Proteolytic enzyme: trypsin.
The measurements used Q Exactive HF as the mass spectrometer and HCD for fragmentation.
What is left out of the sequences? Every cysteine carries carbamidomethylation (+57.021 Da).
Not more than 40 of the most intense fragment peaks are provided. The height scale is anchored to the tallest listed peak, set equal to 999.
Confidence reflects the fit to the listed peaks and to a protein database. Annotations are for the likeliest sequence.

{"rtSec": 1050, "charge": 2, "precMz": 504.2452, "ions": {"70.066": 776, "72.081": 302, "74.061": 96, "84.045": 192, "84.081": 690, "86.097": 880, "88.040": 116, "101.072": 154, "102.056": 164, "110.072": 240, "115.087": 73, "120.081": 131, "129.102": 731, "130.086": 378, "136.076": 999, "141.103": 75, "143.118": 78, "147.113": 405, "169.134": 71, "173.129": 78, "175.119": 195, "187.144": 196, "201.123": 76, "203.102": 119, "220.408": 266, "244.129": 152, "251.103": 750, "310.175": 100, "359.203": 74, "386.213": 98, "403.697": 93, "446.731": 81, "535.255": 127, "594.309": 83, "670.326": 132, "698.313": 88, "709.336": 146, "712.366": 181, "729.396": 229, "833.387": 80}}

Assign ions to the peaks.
{"y1 +K": 147.113, "y2 +Y": 310.175, "b2 +KD": 244.129, "b4 +QY": 535.255, "b5 +Y": 698.313, "y1-H2O": 129.102, "y1-NH3": 130.086, "immonium Q-NH3": 84.045, "immonium K-NH3": 84.081, "immonium D": 88.040, "immonium Q": 101.072, "immonium Y": 136.076}

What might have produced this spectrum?
KDQYYYK
Posterior probability: 0.90

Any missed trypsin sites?
1 missed, following K1.

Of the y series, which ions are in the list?
y1 and y2.

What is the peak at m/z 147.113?
The peak at m/z 147.113 is y1: the last residue (K), charge 1+.

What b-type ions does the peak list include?
b2, b4 and b5.